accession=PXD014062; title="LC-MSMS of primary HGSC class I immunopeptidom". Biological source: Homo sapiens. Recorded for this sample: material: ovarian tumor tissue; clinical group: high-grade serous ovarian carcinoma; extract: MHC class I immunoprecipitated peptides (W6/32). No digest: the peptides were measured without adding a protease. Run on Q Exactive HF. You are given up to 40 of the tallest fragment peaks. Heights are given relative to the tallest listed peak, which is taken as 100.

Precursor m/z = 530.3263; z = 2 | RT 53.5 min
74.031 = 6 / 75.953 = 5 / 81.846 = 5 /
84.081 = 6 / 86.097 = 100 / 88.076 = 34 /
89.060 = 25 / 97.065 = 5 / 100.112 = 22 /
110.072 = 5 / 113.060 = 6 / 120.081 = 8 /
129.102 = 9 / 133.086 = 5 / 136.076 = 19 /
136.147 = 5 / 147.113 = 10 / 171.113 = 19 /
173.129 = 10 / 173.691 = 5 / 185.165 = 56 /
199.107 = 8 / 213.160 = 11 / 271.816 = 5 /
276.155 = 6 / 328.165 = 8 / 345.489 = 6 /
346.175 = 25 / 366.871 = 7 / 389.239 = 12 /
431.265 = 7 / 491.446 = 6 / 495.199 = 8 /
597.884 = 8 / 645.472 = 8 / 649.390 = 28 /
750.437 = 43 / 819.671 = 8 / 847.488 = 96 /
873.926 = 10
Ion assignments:
mz,ion
147.113,y1+ +K
276.155,y2+ +E
389.239,y3+ +L
649.390,y5+ +FI
750.437,y6+ +T
847.488,y7+ +P
213.160,b2+ +VL
129.102,y1-H2O+
185.165,a2+
171.113,int PT-CO
199.107,int PT
328.165,int PTF-H2O
346.175,int PTF
84.081,immonium K-NH3
86.097,immonium L/I
120.081,immonium F
Sequence: VLPTFILEK (99%)
PTMs: none
Formula: C52H86N10O13
Error: +0.4 ppm
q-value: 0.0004
Observed mass: 1058.638 Da